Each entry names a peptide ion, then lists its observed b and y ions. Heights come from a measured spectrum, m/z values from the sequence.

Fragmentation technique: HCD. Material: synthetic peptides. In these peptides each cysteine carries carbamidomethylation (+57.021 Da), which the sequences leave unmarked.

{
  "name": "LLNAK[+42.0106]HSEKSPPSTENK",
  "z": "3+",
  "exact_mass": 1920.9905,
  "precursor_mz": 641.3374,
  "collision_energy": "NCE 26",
  "peaks": [[147.113, 2, "y1"], [227.175, 14, "b2"], [261.156, 5, "y2"], [386.695, 18, "y7++"], [532.298, 3, "b9++"], [575.814, 16, "b10++"], [624.341, 4, "b11++"], [670.826, 4, "y12++"], [675.331, 4, "y6"], [755.878, 11, "y13++"], [772.384, 16, "y7"], [791.397, 13, "y14++"], [831.428, 10, "b15++"], [848.418, 100, "y15++"], [859.416, 9, "y8"], [904.961, 11, "y16++"]]
}

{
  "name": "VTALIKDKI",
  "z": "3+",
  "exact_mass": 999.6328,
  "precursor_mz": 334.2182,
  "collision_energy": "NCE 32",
  "peaks": [[132.102, 16, "y1"], [201.123, 7, "b2"], [260.197, 39, "y2"], [308.705, 9, "y5++"], [365.247, 15, "y6++"], [375.224, 45, "y3"], [400.766, 14, "y7++"], [451.289, 4, "y8++"], [503.319, 100, "y4"], [616.403, 81, "y5"], [729.487, 35, "y6"], [800.524, 10, "y7"]]
}

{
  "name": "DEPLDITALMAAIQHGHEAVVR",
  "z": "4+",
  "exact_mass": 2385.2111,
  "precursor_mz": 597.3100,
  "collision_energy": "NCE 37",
  "peaks": [[175.119, 25, "y1"], [245.077, 33, "b2"], [274.187, 5, "y2"], [342.130, 3, "b3"], [373.256, 5, "y3"], [384.212, 3, "y7++"], [429.902, 3, "y12+++"], [444.293, 26, "y4"], [452.741, 45, "y8++"], [516.770, 6, "y9++"], [573.312, 48, "y10++"], [608.831, 52, "y11++"], [644.349, 100, "y12++"], [709.870, 55, "y13++"], [766.412, 32, "y14++"], [767.416, 92, "y7"], [801.930, 14, "y15++"], [852.454, 15, "y16++"], [904.475, 79, "y8"], [966.510, 11, "y18++"], [1023.052, 3, "y19++"], [1032.533, 46, "y9"], [1145.617, 24, "y10"], [1216.655, 18, "y11"], [1287.692, 13, "y12"], [1418.732, 9, "y13"]]
}

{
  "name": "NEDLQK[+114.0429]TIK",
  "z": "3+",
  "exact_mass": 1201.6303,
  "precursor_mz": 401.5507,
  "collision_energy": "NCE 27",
  "peaks": [[147.113, 100, "y1"], [181.126, 5, "y3++"], [244.093, 35, "b2"], [260.197, 53, "y2"], [302.195, 29, "y4++"], [359.120, 30, "b3"], [361.245, 97, "y3"], [366.224, 11, "y5++"], [422.766, 34, "y6++"], [472.204, 12, "b4"], [480.280, 14, "y7++"], [544.801, 33, "y8++"], [600.262, 4, "b5"], [603.382, 65, "y4"], [731.441, 31, "y5"], [844.525, 6, "y6"], [943.448, 2, "b7"]]
}

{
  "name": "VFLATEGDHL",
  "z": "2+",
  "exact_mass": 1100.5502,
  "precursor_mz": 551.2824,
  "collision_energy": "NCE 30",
  "peaks": [[132.102, 9, "y1"], [247.144, 95, "b2"], [269.161, 18, "y2"], [336.153, 2, "y6++"], [360.228, 21, "b3"], [384.188, 3, "y3"], [428.214, 3, "y8++"], [431.265, 2, "b4"], [441.209, 15, "y4"], [501.748, 2, "y9++"], [570.252, 11, "y5"], [671.299, 48, "y6"], [742.337, 82, "y7"], [855.421, 100, "y8"], [1002.489, 14, "y9"]]
}

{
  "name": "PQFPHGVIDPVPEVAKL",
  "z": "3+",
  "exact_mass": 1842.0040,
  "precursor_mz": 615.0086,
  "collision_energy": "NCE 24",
  "peaks": [[132.102, 30, "y1"], [226.119, 17, "b2"], [260.197, 14, "y2"], [304.153, 7, "b5++"], [328.703, 55, "y6++"], [331.234, 6, "y3"], [332.664, 23, "b6++"], [373.187, 4, "b3"], [382.198, 43, "b7++"], [426.763, 13, "y8++"], [430.302, 6, "y4"], [438.740, 23, "b8++"], [470.240, 1, "b4"], [484.277, 5, "y9++"], [496.253, 100, "b9++"], [544.780, 28, "b10++"], [594.314, 27, "b11++"], [607.299, 8, "b5"], [656.398, 91, "y6"], [664.320, 3, "b6"], [687.393, 9, "y13++"], [707.362, 11, "b13++"], [735.919, 4, "y14++"], [756.896, 4, "b14++"], [763.389, 8, "b7"], [792.414, 8, "b15++"], [809.454, 10, "y15++"], [852.519, 36, "y8"], [856.462, 11, "b16++"], [873.483, 7, "y16++"], [876.473, 7, "b8"], [967.546, 17, "y9"], [991.500, 18, "b9"], [1080.630, 8, "y10"], [1088.552, 4, "b10"], [1187.621, 16, "b11"]]
}

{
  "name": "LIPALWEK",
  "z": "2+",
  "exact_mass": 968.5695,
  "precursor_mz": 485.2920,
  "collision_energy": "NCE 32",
  "peaks": [[147.113, 8, "y1"], [227.175, 16, "b2"], [276.155, 7, "y2"], [372.208, 100, "y6++"], [462.235, 23, "y3"], [575.319, 26, "y4"], [646.356, 30, "y5"], [743.409, 80, "y6"]]
}

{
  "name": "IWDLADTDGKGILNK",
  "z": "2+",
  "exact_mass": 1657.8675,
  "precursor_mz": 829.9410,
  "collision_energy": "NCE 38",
  "peaks": [[147.113, 16, "y1"], [261.156, 28, "y2"], [300.171, 36, "b2"], [374.240, 22, "y3"], [415.198, 100, "b3"], [473.272, 2, "y9++"], [487.324, 5, "y4"], [528.282, 1, "b4"], [530.785, 1, "y10++"], [544.345, 27, "y5"], [599.319, 2, "b5"], [622.846, 1, "y12++"], [672.440, 7, "y6"], [729.462, 27, "y7"], [844.489, 8, "y8"], [945.536, 17, "y9"], [1060.563, 17, "y10"], [1131.600, 19, "y11"], [1172.558, 4, "b11"], [1244.684, 5, "y12"], [1359.711, 7, "y13"]]
}

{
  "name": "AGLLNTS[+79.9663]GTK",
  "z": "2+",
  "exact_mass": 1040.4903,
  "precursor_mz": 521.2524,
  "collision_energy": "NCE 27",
  "peaks": [[129.066, 6, "b2"], [147.113, 21, "y1"], [242.150, 93, "b3"], [248.160, 2, "y2"], [305.182, 10, "y3"], [355.234, 9, "b4"], [400.681, 10, "y7++"], [457.223, 16, "y8++"], [469.277, 3, "b5"], [472.180, 5, "y4"], [485.734, 8, "y9++"], [573.228, 12, "y5"], [687.271, 100, "y6"], [800.355, 96, "y7"], [913.439, 9, "y8"], [970.461, 8, "y9"]]
}

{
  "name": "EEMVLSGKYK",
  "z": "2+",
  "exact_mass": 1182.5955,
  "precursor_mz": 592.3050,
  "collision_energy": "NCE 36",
  "peaks": [[147.113, 10, "y1"], [259.092, 71, "b2"], [310.176, 22, "y2"], [348.208, 1, "y6++"], [390.133, 23, "b3"], [397.742, 1, "y7++"], [438.271, 8, "y3"], [489.201, 4, "b4"], [495.293, 23, "y4"], [582.325, 67, "y5"], [695.409, 100, "y6"], [794.477, 42, "y7"], [925.518, 28, "y8"], [1054.560, 1, "y9"]]
}

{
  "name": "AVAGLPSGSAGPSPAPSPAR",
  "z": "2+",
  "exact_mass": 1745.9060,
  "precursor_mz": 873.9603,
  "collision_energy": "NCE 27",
  "peaks": [[171.113, 3, "b2"], [175.119, 1, "y1"], [242.150, 6, "b3"], [299.171, 20, "b4"], [343.209, 2, "y3"], [412.255, 20, "b5"], [509.308, 1, "b6"], [527.294, 9, "y5"], [668.336, 84, "y15++"], [695.383, 6, "y7"], [724.878, 6, "y16++"], [740.394, 1, "b9"], [753.389, 3, "y17++"], [788.908, 5, "y18++"], [811.431, 2, "b10"], [868.452, 2, "b11"], [879.468, 7, "y9"], [936.490, 14, "y10"], [1007.527, 6, "y11"], [1052.537, 1, "b13"], [1094.559, 4, "y12"], [1151.580, 6, "y13"], [1220.627, 2, "b15"], [1238.612, 5, "y14"], [1335.665, 100, "y15"], [1505.771, 2, "y17"], [1576.808, 1, "y18"]]
}

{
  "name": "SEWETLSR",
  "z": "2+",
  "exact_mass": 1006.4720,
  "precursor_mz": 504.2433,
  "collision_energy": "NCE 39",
  "peaks": [[175.119, 35, "y1"], [217.082, 31, "b2"], [262.151, 23, "y2"], [375.235, 22, "y3"], [403.161, 3, "b3"], [476.283, 99, "y4"], [605.325, 100, "y5"], [791.405, 97, "y6"]]
}